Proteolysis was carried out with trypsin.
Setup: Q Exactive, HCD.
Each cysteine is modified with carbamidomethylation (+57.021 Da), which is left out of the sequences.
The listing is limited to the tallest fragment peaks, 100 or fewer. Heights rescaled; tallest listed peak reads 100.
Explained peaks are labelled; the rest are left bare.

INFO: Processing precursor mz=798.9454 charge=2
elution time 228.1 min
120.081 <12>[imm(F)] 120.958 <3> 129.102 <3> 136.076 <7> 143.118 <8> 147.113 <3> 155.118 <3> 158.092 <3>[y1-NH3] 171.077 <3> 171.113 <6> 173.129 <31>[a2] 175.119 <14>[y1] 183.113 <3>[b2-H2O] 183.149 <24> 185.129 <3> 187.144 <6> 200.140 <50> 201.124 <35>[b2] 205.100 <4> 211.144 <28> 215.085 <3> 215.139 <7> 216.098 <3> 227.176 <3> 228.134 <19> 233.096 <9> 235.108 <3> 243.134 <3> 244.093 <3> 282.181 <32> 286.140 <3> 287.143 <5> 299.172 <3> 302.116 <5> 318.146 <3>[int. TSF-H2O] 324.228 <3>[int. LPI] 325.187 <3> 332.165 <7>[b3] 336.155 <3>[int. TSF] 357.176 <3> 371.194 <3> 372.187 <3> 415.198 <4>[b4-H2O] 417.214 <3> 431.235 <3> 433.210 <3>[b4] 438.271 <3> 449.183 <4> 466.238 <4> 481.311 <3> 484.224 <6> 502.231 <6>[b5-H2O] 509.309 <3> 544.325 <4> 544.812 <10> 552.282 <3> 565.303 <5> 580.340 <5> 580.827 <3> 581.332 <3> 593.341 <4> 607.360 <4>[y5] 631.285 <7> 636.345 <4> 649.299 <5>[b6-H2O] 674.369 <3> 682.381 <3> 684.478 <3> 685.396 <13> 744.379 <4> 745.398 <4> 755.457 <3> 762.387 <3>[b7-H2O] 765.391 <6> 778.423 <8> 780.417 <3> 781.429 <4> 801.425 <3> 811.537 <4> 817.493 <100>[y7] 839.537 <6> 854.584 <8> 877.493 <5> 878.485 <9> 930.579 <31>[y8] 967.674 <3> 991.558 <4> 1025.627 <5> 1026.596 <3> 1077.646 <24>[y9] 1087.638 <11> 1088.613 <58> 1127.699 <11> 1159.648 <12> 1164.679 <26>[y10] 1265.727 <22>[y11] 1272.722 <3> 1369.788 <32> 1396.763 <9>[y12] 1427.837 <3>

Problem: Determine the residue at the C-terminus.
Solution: R, arginine.

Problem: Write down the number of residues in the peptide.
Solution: 14 residues.

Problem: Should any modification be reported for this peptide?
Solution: No reportable modification.

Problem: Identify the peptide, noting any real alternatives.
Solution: {"SIMTSFLPITLFAR": "firm"}

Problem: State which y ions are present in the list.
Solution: y1, y5, y7, y8, y9, y10, y11 and y12.

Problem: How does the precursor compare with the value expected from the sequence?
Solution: Theory gives m/z 798.9445; the error is then +1.1 ppm.